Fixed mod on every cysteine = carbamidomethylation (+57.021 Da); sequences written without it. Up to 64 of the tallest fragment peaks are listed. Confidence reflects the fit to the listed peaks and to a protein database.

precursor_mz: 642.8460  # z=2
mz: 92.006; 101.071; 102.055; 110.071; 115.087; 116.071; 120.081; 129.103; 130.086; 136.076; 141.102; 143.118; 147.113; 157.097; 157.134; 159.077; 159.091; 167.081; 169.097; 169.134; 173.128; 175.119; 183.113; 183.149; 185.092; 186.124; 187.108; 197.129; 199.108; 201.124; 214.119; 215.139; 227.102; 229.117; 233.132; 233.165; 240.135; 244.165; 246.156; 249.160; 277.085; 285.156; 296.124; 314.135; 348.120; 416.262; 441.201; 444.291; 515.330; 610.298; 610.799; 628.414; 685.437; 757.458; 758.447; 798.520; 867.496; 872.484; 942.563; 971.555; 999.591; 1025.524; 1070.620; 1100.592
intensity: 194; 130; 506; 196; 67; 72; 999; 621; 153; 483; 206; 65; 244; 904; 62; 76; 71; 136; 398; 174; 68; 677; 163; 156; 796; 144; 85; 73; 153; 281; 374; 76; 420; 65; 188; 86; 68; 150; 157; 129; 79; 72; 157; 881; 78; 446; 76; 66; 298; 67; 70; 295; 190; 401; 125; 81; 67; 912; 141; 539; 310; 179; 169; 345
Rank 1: SPEVDELVGLAR - near certain
Precursor mass error: +4.1 ppm
Share of listed intensity explained: 52%
Backbone bonds with an ion: 9 of 11
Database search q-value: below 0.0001
Order taken from the database: S1-P2, G9-L10
Peak annotations:
175.119 y1
246.156 y2
416.262 y4
515.330 y5
628.414 y6
757.458 y7
872.484 y8
971.555 y9
1100.592 y10
185.092 b2
314.135 b3
167.081 b2-H2O
296.124 b3-H2O
157.097 a2
199.108 PE-CO internal
201.124 EV-CO internal
227.102 PE internal
229.117 EV internal
441.201 PEVD internal
102.055 Imm-E

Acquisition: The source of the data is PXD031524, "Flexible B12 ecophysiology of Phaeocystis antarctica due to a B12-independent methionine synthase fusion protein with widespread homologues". The analysed material came from Phaeocystis antarctica. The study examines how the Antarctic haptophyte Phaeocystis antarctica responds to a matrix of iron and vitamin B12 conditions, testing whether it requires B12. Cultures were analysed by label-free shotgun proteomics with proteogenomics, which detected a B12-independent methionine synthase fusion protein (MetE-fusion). Cleaved with trypsin. Instrument = Q Exactive.